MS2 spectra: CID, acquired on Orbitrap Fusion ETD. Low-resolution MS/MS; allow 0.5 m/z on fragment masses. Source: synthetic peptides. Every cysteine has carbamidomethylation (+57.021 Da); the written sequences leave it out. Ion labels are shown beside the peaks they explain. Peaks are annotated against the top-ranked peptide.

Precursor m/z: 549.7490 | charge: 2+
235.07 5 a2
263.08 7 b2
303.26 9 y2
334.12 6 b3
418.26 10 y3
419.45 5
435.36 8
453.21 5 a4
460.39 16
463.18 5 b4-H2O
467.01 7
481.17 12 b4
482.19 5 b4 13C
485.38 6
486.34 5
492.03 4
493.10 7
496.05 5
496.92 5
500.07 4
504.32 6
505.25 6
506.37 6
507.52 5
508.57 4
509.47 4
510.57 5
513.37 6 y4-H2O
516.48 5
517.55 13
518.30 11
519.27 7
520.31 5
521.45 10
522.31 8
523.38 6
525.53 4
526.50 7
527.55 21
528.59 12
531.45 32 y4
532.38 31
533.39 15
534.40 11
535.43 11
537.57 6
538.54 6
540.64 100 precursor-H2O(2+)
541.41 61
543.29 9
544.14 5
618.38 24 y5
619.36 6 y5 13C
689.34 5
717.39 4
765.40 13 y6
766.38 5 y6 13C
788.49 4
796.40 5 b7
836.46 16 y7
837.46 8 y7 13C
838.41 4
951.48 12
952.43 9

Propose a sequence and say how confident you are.
DM[Oxidation]AFSIDQR
How sure: 99%

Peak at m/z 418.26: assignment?
At m/z 418.26 the ion is y3, which denotes the last 3 residues (DQR), charge 1+.

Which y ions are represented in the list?
y2, y3, y4, y5, y6 and y7.

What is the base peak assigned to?
m/z 540.64 is identified as precursor-H2O(2+), representing the whole peptide after loss of water.